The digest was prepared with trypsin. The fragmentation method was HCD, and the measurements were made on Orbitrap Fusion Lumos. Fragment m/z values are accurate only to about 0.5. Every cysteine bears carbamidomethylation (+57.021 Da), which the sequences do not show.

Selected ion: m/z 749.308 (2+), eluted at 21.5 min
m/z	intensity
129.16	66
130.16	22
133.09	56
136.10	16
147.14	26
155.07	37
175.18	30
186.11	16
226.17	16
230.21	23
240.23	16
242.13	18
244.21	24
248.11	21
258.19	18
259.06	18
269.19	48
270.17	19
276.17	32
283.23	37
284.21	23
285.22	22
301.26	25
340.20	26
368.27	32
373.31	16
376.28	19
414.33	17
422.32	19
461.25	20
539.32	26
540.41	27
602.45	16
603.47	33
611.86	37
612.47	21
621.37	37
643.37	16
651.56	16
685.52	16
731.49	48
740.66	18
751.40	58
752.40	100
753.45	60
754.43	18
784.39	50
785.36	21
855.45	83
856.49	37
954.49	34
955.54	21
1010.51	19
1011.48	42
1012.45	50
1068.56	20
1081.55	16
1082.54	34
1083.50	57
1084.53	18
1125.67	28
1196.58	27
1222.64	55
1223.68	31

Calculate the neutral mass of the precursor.
1496.601 Da. Working: subtract the proton mass 1.00728 from the m/z, then multiply by 2.

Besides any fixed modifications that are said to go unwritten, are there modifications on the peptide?
None.

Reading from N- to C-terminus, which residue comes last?
Lysine (K).

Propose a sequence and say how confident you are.
#1 DCPGNVAYCANEK (0.99)

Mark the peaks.
y(1)-H2O = 129.16, immonium Y = 136.10, y(1) = 147.14, a(2) = 248.11, y(2)-H2O or b(2)-H2O = 258.19, b(2) or y(2) = 276.17, b(3) or y(3)-NH3 = 373.31, y(4) = 461.25, y(11)++ = 611.86, y(5) = 621.37, b(6) = 643.37, parent-H2O++ = 740.66, y(6) = 784.39, y(6) iso1 = 785.36, y(7) = 855.45, y(7) iso1 = 856.49, y(8) = 954.49, y(8) iso1 = 955.54, y(9) = 1068.56, y(10) = 1125.67, y(11) = 1222.64, y(11) iso1 = 1223.68

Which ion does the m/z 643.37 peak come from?
m/z 643.37 is labelled b(6), which refers to the first 6 residues (DCPGNV), charge 1+.